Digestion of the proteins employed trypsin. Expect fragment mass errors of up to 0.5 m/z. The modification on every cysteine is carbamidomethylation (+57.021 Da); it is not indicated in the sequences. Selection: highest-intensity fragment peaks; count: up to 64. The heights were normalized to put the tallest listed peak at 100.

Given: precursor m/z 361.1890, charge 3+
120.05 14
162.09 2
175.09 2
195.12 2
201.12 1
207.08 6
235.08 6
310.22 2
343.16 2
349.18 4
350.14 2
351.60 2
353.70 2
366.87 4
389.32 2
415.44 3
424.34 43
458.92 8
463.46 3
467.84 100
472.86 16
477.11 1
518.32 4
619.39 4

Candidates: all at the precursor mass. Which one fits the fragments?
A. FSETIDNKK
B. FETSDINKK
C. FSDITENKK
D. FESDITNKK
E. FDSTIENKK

Chosen: C (FSDITENKK).

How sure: firm, 99%
Interpreted peaks: 120.05 = immonium F | 195.12 = y3(2+) | 235.08 = b2 | 310.22 = y5(2+) | 366.87 = y6(2+) | 389.32 = y3 | 415.44 = y7-18(2+) | 424.34 = y7(2+) | 458.92 = y8-18(2+) | 467.84 = y8(2+) | 518.32 = y4 | 619.39 = y5